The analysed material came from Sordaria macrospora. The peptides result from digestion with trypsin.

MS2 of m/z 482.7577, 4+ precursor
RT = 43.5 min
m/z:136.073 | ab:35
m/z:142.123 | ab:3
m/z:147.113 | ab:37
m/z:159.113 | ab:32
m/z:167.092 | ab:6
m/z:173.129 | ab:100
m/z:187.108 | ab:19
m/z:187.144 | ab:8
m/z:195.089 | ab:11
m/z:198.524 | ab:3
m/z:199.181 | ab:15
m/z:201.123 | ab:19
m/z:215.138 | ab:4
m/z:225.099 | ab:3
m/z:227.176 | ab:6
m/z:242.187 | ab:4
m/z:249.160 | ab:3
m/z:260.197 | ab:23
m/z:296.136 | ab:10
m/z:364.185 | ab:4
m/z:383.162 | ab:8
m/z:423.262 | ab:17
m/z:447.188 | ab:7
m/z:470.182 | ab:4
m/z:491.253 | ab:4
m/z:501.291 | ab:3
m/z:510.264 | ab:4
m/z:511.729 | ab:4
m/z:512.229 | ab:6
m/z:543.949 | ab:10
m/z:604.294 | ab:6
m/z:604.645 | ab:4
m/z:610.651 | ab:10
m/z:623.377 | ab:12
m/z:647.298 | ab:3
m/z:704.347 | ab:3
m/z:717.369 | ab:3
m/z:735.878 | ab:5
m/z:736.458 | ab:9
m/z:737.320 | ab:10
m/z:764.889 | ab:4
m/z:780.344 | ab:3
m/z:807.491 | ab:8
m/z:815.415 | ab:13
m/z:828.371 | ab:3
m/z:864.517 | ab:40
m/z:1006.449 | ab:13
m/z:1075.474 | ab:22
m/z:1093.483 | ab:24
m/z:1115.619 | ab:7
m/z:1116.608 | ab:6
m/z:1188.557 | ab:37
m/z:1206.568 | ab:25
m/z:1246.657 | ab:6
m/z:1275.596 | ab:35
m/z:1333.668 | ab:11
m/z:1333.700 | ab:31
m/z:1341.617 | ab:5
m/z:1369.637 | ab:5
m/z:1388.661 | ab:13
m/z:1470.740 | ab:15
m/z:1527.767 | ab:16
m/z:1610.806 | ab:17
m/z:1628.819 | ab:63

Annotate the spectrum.
y1 +K (147.113), y2 +L (260.197), y3 +Y (423.262), y5 +SL (623.377), y6 +L (736.458), y7 +A (807.491), y8 +G (864.517), y9++ +H (501.291), y11 +GG (1115.619), y12 +M (1246.657), y13 +S (1333.700), y14 +H (1470.740), y14++ (735.878), y15 +G (1527.767), y16 +T (1628.819), b2 +VS (187.108), y2-H2O (242.187), y16-H2O (1610.806), a2 (159.113), internal-GH-CO (167.092), internal-SI-CO (173.129), internal-IT-CO (187.144), internal-GH (195.089), internal-SI (201.123), internal-IT (215.138), internal-HS (225.099), internal-TGH (296.136), internal-SLY (364.185)

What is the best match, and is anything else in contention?
VSITGHSMGGHGALSLYLK (prob. 99%)

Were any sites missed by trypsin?
None.

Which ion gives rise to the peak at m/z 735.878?
m/z 735.878, ion y14++, the last 14 residues (HSMGGHGALSLYLK), charge 2+.